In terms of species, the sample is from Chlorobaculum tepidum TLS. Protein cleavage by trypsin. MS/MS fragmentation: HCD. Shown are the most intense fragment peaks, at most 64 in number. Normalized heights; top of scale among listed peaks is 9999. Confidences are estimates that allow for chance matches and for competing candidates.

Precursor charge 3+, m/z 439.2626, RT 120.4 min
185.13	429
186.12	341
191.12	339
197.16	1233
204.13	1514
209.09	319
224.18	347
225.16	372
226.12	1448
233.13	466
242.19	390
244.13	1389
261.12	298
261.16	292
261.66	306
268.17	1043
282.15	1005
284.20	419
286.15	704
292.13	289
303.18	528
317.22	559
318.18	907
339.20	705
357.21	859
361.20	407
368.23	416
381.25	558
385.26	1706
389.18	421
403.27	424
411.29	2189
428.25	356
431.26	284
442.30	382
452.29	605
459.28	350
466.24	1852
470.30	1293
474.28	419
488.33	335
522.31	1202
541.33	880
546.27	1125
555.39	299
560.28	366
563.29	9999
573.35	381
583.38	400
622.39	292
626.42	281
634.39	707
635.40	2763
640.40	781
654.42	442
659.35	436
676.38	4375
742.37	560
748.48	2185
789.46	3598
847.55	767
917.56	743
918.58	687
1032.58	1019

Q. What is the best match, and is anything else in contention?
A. VALDKLLPYQR 0.99

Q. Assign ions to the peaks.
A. 185.13 internal-AL | 233.13 internal-PY-CO | 242.19 internal-KL | 244.13 internal-DK | 261.12 internal-PY | 282.15 y4^2 | 284.20 b3 | 286.15 y2-NH3 | 292.13 internal-YQ | 303.18 y2 | 357.21 internal-LDK | 389.18 internal-PYQ | 428.25 internal-ALDK | 459.28 y7^2 | 466.24 y3 | 470.30 internal-LDKL | 546.27 y4-NH3 | 563.29 y4 | 622.39 b6-H2O | 640.40 b6 | 659.35 y5-NH3 | 676.38 y5 | 789.46 y6 | 917.56 y7 | 1032.58 y8

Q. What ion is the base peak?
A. The peak at m/z 563.29 comes from y4, that is, the last 4 residues (PYQR), charge 1+.

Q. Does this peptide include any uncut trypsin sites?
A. 1, namely after K5.

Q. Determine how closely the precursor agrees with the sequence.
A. The theoretical m/z is 439.2626, which gives an error of 0.0 ppm.

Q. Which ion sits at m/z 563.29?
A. m/z 563.29 is identified as y4, representing the last 4 residues (PYQR), charge 1+.